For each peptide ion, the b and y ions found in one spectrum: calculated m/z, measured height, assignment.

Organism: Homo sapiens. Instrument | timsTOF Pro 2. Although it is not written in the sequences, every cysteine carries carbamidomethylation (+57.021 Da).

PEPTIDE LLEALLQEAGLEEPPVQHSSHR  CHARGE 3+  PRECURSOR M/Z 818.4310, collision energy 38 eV
mz:227.175 ab:39 b2; mz:312.178 ab:56 y2; mz:356.218 ab:66 b3; mz:399.210 ab:56 y3; mz:427.255 ab:64 b4; mz:486.242 ab:46 y4
mz:522.770 ab:71 y9(2+); mz:540.339 ab:62 b5; mz:587.292 ab:57 y10(2+); mz:623.301 ab:41 y5; mz:651.813 ab:42 y11(2+); mz:653.423 ab:53 b6
mz:736.866 ab:52 y13(2+); mz:772.384 ab:70 y14(2+); mz:781.482 ab:73 b7; mz:836.906 ab:58 y15(2+); mz:900.935 ab:80 y16(2+); mz:910.524 ab:37 b8
mz:947.481 ab:47 y8; mz:957.477 ab:58 y17(2+); mz:981.562 ab:81 b9; mz:1014.019 ab:100 y18(2+); mz:1038.583 ab:49 b10; mz:1044.533 ab:38 y9
mz:1049.537 ab:50 y19(2+); mz:1114.059 ab:51 y20(2+); mz:1170.601 ab:31 y21(2+); mz:1173.576 ab:15 y10; mz:1280.710 ab:47 b12; mz:1302.619 ab:32 y11
mz:1415.703 ab:25 y12

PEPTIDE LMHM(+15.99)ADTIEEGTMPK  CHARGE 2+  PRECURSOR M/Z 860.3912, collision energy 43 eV
mz:375.206 ab:62 y3; mz:382.191 ab:84 b3; mz:529.226 ab:80 b4; mz:533.275 ab:89 y5; mz:600.263 ab:66 b5; mz:662.318 ab:49 y6
mz:791.360 ab:65 y7; mz:816.338 ab:18 b7; mz:904.444 ab:23 y8; mz:929.422 ab:91 b8; mz:1005.492 ab:53 y9; mz:1058.464 ab:20 b9
mz:1120.519 ab:22 y10; mz:1187.507 ab:70 b10; mz:1191.556 ab:29 y11; mz:1244.529 ab:100 b11; mz:1338.592 ab:55 y12; mz:1345.576 ab:46 b12
mz:1476.617 ab:20 b13

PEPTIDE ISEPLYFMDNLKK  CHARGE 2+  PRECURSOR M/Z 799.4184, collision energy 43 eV
mz:275.208 ab:100 y2; mz:427.219 ab:54 b4; mz:502.335 ab:40 y4; mz:540.303 ab:45 b5; mz:617.362 ab:41 y5; mz:703.366 ab:40 b6
mz:748.402 ab:48 y6; mz:850.435 ab:16 b7; mz:895.471 ab:52 y7; mz:981.475 ab:28 b8; mz:1058.534 ab:6 y8; mz:1171.618 ab:36 y9
mz:1268.671 ab:6 y10; mz:1397.713 ab:31 y11; mz:1484.745 ab:15 y12

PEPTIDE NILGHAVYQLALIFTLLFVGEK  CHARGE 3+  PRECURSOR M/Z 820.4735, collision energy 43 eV
mz:432.245 ab:69 y4; mz:535.299 ab:68 b5; mz:555.309 ab:100 b10(2+); mz:579.314 ab:95 y5; mz:590.827 ab:55 b11(2+); mz:692.398 ab:35 y6
mz:703.911 ab:71 b13(2+); mz:805.482 ab:90 y7; mz:868.468 ab:72 b8; mz:906.529 ab:50 y8; mz:996.526 ab:50 b9; mz:1053.598 ab:46 y9
mz:1109.610 ab:35 b10; mz:1180.647 ab:82 b11; mz:1293.731 ab:42 b12

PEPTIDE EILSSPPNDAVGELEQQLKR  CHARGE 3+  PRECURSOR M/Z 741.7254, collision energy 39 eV
mz:243.134 ab:34 b2; mz:303.214 ab:25 y2; mz:356.218 ab:24 b3; mz:443.250 ab:52 b4; mz:522.296 ab:29 y8(2+); mz:544.357 ab:10 y4
mz:600.341 ab:42 y10(2+); mz:627.335 ab:26 b6; mz:672.415 ab:21 y5; mz:693.373 ab:44 y12(2+); mz:750.394 ab:27 y13(2+); mz:798.921 ab:100 y14(2+)
mz:801.458 ab:10 y6; mz:838.430 ab:29 b8; mz:847.447 ab:88 y15(2+); mz:890.963 ab:68 y16(2+); mz:914.542 ab:22 y7; mz:934.479 ab:39 y17(2+)
mz:953.457 ab:4 b9; mz:991.021 ab:60 y18(2+); mz:1043.584 ab:28 y8; mz:1100.606 ab:4 y9; mz:1123.563 ab:31 b11; mz:1199.674 ab:27 y10
mz:1270.711 ab:13 y11; mz:1385.738 ab:13 y12; mz:1499.781 ab:24 y13

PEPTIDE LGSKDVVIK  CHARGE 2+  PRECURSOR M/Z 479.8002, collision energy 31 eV
mz:260.197 ab:16 y2; mz:359.265 ab:42 y3; mz:386.240 ab:35 b4; mz:458.334 ab:35 y4; mz:501.267 ab:26 b5; mz:573.361 ab:54 y5
mz:600.335 ab:35 b6; mz:699.404 ab:77 b7; mz:701.456 ab:47 y6; mz:788.488 ab:74 y7; mz:812.488 ab:100 b8; mz:845.509 ab:40 y8

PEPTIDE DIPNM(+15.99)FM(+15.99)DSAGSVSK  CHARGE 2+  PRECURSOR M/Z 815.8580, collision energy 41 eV
mz:234.145 ab:97 y2; mz:326.171 ab:100 b3; mz:333.213 ab:68 y3; mz:440.214 ab:47 b4; mz:477.267 ab:50 y5; mz:548.304 ab:21 y6
mz:587.249 ab:78 b5; mz:635.336 ab:53 y7; mz:734.318 ab:75 b6; mz:750.363 ab:45 y8; mz:881.353 ab:19 b7; mz:897.398 ab:100 y9
mz:1044.467 ab:75 y10; mz:1154.449 ab:9 b10; mz:1191.502 ab:80 y11; mz:1305.545 ab:77 y12; mz:1402.598 ab:9 y13

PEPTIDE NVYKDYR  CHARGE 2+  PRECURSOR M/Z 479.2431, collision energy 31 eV
mz:338.182 ab:99 y2; mz:377.182 ab:26 b3; mz:453.209 ab:58 y3; mz:581.304 ab:53 y4; mz:620.304 ab:24 b5; mz:744.367 ab:100 y5
mz:843.436 ab:19 y6

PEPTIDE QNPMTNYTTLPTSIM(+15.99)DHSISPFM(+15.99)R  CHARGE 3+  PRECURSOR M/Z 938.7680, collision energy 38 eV
mz:553.258 ab:45 y9(2+); mz:626.776 ab:35 y10(2+); mz:777.358 ab:34 y13(2+); mz:983.474 ab:100 y17(2+); mz:990.483 ab:35 y8; mz:1065.006 ab:37 y18(2+)
mz:1105.510 ab:42 y9; mz:1252.545 ab:35 y10; mz:1365.629 ab:57 y11; mz:1562.752 ab:28 b14

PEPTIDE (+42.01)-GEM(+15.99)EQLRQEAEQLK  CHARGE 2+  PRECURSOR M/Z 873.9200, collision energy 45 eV
mz:388.255 ab:56 y3; mz:633.218 ab:81 b5; mz:717.378 ab:12 y6; mz:845.436 ab:63 y7; mz:1001.537 ab:100 y8; mz:1114.621 ab:48 y9
mz:1159.505 ab:61 b9; mz:1230.542 ab:52 b10; mz:1359.584 ab:58 b11; mz:1487.643 ab:58 b12

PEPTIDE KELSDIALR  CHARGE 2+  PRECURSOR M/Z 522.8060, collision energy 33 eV
mz:258.145 ab:48 b2; mz:288.203 ab:34 y2; mz:359.240 ab:47 y3; mz:371.229 ab:50 b3; mz:472.324 ab:85 y4; mz:587.351 ab:27 y5
mz:674.383 ab:82 y6; mz:686.372 ab:22 b6; mz:757.409 ab:47 b7; mz:787.467 ab:100 y7; mz:916.510 ab:72 y8

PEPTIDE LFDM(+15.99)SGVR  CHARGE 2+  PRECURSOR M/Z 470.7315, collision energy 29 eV
mz:331.209 ab:50 y3; mz:376.187 ab:65 b3; mz:418.241 ab:58 y4; mz:565.276 ab:51 y5; mz:680.303 ab:100 y6; mz:827.372 ab:50 y7